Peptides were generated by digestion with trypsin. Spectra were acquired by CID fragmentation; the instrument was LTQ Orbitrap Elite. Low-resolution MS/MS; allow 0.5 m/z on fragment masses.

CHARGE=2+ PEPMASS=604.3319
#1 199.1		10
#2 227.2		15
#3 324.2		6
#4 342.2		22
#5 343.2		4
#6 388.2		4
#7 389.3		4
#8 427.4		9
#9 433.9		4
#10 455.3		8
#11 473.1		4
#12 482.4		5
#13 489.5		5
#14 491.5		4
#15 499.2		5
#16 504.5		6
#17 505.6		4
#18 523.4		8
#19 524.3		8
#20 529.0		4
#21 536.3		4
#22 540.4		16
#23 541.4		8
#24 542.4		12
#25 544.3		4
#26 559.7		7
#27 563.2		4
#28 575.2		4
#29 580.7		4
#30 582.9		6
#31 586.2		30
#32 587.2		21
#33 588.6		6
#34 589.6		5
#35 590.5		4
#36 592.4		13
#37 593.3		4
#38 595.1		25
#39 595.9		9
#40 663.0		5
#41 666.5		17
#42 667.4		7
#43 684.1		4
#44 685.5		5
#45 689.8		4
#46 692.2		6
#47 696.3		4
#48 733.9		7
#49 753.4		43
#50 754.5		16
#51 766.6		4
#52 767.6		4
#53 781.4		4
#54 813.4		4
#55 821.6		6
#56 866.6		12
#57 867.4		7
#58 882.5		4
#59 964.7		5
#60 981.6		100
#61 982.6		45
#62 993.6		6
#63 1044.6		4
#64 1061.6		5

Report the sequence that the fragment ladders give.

The precursor at m/z 604.3319 with charge 2+ has a neutral mass of 1206.649 Da.

y series, C-terminal residue first, counted from water plus a proton (19.018):
y? 523.4: +504.4 = an unread stretch
y? 666.5: +143.1 = an unread stretch
y? 753.4: +86.9 = S
y? 866.6: +113.2 = L/I
y? 981.6: +115.0 = D
Gap from the last y ion to MH+: 226.1 = a gap that fits E + P, or L/I + L/I (order open)

Here is the b series, read from the N-terminus and starting from a proton (1.007):
b2 227.2: +226.2 = a gap that fits E + P, or L/I + L/I (order open)
b3 342.2: +115.0 = D
b4 455.3: +113.1 = L/I
b5 542.4: +87.1 = S
b? 685.5: +143.1 = an unread stretch
b? 1061.6: +376.1 = an unread stretch
Whole peptide (MH+, less water) minus the last b ion: 128.0 = K/Q

Together the steps give <gap 226.2>DLS<gap 143.1><gap 376.1>(K/Q), with each open stretch written as its mass. L stands for leucine or isoleucine, which have the same mass.

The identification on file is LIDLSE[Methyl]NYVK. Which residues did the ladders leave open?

The gap of 226.2 is LI, calculated 226.168.
The gap of 143.1 is E[Methyl], calculated 143.058.
The gap of 376.1 is NYV, calculated 376.175.
Calculated mass 1206.650 Da; observed 1206.649 Da.

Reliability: 0.90
Peak annotations: 199.1: a2+, 227.2: b2+, 324.2: b3-H2O+, 342.2: b3+, 427.4: a4+, 433.9: y7++, 455.3: b4+, 523.4: y4+, 542.4: b5+, 595.1: p-H2O++, 666.5: y5+, 685.5: b6+, 753.4: y6+, 754.5: y6+ M+1, 781.4: b7-H2O+, 866.6: y7+, 867.4: y7+ M+1, 981.6: y8+, 982.6: y8+ M+1, 1044.6: b9-NH3+, 1061.6: b9+